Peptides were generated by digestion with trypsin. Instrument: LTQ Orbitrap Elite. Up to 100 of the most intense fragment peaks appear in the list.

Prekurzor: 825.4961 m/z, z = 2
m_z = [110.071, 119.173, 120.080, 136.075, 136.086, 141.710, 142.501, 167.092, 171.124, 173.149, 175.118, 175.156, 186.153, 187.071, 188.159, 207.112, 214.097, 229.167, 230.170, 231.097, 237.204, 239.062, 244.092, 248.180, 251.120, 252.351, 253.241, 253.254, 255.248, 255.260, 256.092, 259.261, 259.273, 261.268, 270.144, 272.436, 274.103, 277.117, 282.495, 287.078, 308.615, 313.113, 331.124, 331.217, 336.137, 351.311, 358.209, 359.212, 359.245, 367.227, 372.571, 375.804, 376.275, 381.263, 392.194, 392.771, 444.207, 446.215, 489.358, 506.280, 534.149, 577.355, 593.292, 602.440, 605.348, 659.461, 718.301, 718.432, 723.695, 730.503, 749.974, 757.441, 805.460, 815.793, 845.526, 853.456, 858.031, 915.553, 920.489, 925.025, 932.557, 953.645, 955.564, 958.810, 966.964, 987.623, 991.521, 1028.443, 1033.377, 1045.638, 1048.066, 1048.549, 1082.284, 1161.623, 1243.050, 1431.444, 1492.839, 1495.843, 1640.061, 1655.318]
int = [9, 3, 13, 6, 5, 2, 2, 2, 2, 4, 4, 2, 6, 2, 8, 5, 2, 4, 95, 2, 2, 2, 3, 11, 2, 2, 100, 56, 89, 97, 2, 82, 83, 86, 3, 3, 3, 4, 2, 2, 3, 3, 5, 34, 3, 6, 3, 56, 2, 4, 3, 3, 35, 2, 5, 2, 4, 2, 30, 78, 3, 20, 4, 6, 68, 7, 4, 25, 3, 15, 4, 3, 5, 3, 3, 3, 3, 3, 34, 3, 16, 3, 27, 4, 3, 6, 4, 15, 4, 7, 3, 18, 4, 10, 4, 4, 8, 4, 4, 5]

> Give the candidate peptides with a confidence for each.
[TMT6plex]-EFVISDAGIIK[TMT6plex] (very strong)

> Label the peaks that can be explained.
120.080 (F immonium), 230.170 (cleaved tag), 244.092 (DAG internal), 256.092 (SDA-H2O internal), 274.103 (SDA internal), 331.124 (SDAG internal), 331.217 (a1+), 359.212 (b1+), 359.245 (y1-NH3+), 376.275 (y1+), 489.358 (y2+), 506.280 (b2+), 577.355 (a3+), 602.440 (y3+), 605.348 (b3+), 659.461 (y4+), 718.432 (b4+), 730.503 (y5+), 805.460 (b5+), 845.526 (y6+), 920.489 (b6+), 932.557 (y7+), 991.521 (b7+), 1045.638 (y8+), 1048.549 (b8+), 1161.623 (b9+)